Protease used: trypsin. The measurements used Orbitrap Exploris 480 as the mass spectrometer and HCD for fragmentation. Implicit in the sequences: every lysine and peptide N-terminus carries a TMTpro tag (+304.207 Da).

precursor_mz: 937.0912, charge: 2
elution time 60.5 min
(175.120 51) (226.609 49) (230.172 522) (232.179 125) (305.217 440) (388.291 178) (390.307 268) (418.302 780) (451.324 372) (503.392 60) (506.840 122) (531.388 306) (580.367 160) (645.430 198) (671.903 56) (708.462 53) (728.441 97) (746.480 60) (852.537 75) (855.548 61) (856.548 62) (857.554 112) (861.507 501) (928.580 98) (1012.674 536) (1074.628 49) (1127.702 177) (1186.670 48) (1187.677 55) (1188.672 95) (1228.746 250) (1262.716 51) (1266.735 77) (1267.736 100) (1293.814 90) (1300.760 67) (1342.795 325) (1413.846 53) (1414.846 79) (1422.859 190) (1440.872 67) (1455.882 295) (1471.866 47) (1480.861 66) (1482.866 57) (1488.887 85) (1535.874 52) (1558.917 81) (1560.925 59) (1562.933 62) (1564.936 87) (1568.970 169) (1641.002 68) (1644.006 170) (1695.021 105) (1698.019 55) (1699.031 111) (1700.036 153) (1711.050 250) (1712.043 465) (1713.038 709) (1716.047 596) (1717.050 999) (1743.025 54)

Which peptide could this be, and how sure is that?
#1 LINTDKEK	almost certain

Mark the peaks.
{"b1": 418.302, "y3": 1012.674, "b5": 861.507, "tag ion": 305.217, "y1": 451.324, "y6": 1342.795, "b2": 531.388, "y7": 1455.882, "a1": 390.307, "y5": 1228.746, "b3": 645.430, "b7": 1422.859, "y4": 1127.702, "y2": 580.367, "p-NH3++": 928.580, "y7++": 728.441, "b6": 1293.814, "a2": 503.392, "b4": 746.480, "y6++": 671.903}